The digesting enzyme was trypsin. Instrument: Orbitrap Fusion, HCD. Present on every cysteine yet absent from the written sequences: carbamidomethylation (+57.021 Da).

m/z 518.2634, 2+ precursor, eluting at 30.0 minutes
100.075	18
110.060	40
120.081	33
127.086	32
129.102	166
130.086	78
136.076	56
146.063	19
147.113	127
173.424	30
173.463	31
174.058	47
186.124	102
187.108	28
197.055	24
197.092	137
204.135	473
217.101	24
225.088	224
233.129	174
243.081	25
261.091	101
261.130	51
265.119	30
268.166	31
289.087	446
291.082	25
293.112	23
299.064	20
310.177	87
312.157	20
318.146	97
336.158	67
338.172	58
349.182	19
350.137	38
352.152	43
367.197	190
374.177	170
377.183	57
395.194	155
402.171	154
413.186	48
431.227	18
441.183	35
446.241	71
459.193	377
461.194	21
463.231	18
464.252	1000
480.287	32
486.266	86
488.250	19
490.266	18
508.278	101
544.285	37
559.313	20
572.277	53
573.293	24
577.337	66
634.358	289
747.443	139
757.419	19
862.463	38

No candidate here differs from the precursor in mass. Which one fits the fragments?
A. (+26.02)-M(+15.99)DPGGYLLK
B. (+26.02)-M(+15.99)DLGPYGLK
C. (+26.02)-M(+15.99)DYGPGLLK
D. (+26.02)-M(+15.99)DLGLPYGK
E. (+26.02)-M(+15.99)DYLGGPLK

Option D.

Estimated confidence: fairly confident, 90%
Fragment annotation: 129.10 (y1-H2O) | 130.09 (y1-NH3) | 136.08 (imm Y) | 146.06 (a1) | 147.11 (y1) | 174.06 (b1) | 186.12 (y2-H2O) | 187.11 (y2-NH3) | 204.14 (y2) | 225.09 (b2-CH4SO) | 261.09 (a2) | 268.17 (GLP internal) | 289.09 (b2) | 318.15 (PYG internal) | 338.17 (b3-CH4SO) | 367.20 (y3) | 374.18 (a3) | 395.19 (b4-CH4SO) | 402.17 (b3) | 431.23 (GLPY internal) | 441.18 (b4-H2O) | 446.24 (y4-H2O) | 459.19 (b4) | 464.25 (y4) | 486.27 (precursor-CH4SO++) | 508.28 (b5-CH4SO) | 544.29 (a5) | 572.28 (b5) | 577.34 (y5) | 634.36 (y6) | 747.44 (y7) | 862.46 (y8)